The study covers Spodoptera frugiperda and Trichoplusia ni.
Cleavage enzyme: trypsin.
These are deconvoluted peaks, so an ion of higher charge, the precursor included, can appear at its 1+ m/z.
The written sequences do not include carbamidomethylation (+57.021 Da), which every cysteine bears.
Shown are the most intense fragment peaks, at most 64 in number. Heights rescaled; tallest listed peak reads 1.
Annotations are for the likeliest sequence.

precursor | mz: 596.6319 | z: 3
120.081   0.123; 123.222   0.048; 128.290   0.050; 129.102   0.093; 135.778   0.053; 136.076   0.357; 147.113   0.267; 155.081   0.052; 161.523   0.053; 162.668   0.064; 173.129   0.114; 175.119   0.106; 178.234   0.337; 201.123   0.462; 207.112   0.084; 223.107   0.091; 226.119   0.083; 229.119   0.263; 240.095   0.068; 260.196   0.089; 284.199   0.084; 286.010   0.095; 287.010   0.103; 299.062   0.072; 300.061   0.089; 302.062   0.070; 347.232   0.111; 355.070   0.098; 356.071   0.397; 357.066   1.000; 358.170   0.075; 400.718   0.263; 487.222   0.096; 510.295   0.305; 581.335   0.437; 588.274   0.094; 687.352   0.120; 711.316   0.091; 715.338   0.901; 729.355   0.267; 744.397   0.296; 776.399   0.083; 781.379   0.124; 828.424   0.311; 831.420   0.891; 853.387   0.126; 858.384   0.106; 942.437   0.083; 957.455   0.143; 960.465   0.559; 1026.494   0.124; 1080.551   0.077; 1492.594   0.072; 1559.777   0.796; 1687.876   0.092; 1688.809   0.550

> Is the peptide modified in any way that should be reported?
No.

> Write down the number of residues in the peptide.
15 residues.

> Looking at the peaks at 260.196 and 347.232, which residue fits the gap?
The gap comes to 87.036. The residue that fits is serine (S), residue mass 87.032.

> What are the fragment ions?
y(1) 147.113, y(2) 260.196, y(3) 347.232, y(4) 510.295, y(5) 581.335, y(6) 744.397, y(7) 831.420, y(8) 960.465, y(13) 1559.777, y(14) 1688.809, b(2) 229.119, b(6) 715.338, b(6)²⁺ 358.170, b(7) 828.424, b(8) 957.455, y(1)-H2O 129.102, b(9)-H2O 1026.494, a(2) 201.123, imm. Y 136.076

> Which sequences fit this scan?
VESRNELESYAYSIK 99%

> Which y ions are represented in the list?
y1, y2, y3, y4, y5, y6, y7, y8, y13 and y14.

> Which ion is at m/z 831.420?
mz=831.420; ion=y(7); description=the last 7 residues (SYAYSIK), charge 1+

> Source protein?
Endoplasmic reticulum chaperone BIP (LOC113494618, Q0MUU6, Trichoplusia ni), residues 561 to 575; number of other genes with the same peptide: 1.

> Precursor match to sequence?
Expected m/z 596.6319; deviation +0.1 ppm.